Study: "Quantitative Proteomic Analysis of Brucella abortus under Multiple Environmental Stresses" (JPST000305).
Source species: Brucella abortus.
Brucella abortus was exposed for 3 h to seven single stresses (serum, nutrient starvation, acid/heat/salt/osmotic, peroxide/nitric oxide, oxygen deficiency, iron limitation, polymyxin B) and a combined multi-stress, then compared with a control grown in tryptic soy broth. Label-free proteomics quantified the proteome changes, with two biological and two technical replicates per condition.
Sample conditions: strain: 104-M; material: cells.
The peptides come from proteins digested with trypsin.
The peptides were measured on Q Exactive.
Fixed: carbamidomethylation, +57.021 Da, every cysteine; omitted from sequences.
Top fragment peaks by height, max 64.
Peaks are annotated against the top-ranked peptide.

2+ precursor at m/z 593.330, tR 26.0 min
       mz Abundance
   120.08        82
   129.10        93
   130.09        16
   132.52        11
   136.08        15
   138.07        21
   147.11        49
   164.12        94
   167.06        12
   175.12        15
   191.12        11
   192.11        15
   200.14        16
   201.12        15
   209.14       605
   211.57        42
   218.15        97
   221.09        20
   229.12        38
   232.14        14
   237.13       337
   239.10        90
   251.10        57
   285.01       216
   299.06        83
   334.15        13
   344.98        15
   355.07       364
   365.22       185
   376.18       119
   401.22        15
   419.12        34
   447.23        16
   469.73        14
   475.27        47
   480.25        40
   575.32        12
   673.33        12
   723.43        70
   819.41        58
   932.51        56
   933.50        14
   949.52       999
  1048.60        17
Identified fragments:
  175.12 y(1) +R
  232.14 y(2) +G
  723.43 y(6)
  949.52 y(8) +PE
  475.27 y(8)^2+
  1048.60 y(9) +V
  237.13 b(2) +HV
  932.51 y(8)-NH3
  209.14 a(2)
Possible identities:
- HVPELQLHGR: secure
Mods: none | Chemical formula: C52H84N18O14 | Calculated mass: 1184.6414 Da | Bonds covered: 5 of 9 | Species: Brucella abortus | Measured neutral mass: 1184.645 Da | Residues whose order the peaks leave open: P3-E4, L5-H8